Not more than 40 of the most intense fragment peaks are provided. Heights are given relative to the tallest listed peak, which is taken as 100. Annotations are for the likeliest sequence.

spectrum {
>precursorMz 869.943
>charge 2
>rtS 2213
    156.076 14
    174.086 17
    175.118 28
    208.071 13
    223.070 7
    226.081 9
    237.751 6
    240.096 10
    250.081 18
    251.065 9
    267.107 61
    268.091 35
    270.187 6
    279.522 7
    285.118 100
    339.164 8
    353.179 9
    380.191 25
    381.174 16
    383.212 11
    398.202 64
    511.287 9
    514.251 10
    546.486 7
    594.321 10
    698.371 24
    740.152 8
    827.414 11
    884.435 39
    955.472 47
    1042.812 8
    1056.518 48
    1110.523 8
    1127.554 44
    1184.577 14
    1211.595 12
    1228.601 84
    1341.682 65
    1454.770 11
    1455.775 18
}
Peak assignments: {"175.118": "y1", "267.107": "b2-18", "268.091": "b2-17", "285.118": "b2", "380.191": "b3-18", "381.174": "b3-17", "383.212": "y3", "398.202": "b3", "511.287": "b4", "514.251": "y4", "594.321": "b5-18", "698.371": "y6", "827.414": "y7", "884.435": "y8", "955.472": "y9", "1056.518": "y10", "1110.523": "y11-17", "1127.554": "y11", "1228.601": "y12", "1341.682": "y13", "1454.770": "y14", "1455.775": "y14 M+1"}
Ranked matches: {"(ac)-NQLLTATAGEAIMAHR": "50%", "other": "50%"}
Measured neutral mass: 1737.871 Da

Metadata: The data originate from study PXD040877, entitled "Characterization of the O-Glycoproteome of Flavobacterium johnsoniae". The specimen is from Flavobacterium johnsoniae UW101. Experimental condition: strain: UW101; material: soluble fraction; extract: SDS-PAGE gel bands, trypsin digest. Proteolysis was carried out with trypsin. The peptides were measured on Orbitrap Fusion Lumos.